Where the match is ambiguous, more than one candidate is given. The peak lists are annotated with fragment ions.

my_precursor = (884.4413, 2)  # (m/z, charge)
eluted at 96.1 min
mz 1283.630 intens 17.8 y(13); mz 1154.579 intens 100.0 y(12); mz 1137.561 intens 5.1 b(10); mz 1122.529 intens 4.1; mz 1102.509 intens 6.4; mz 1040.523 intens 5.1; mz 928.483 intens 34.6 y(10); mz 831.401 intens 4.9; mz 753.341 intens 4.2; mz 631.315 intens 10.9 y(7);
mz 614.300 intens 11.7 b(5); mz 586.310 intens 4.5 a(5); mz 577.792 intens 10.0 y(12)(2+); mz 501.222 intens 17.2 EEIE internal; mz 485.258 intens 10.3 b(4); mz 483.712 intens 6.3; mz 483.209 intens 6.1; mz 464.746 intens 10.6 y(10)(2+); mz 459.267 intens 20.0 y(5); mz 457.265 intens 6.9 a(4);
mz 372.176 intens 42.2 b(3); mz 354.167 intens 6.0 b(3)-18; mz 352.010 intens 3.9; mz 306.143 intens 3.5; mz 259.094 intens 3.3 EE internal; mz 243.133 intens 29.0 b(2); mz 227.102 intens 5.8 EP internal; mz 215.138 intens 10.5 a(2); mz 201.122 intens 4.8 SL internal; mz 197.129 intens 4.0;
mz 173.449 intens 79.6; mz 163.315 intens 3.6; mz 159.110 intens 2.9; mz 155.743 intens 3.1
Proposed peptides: {"IEEIEPEPSLGN(deam)GGLGR": 0.90}
Modified residues: deamidation on N12
Molecular formula: C75H122N20O29
Monoisotopic mass: 1766.8687 Da
Cleavages seen: 7 of 16
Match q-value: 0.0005
Species: Enterocloster hominis
Residues the ladder does not order: I1-E2, P6-E7, P8-L10, G11-N12, G13-R17

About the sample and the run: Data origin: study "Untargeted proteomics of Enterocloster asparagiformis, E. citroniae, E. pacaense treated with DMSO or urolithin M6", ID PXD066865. Sample conditions: material: cell lysate; treatment: vehicle (DMSO); time: 4 h. The proteins were cleaved with trypsin. Spectra were acquired on Orbitrap Fusion.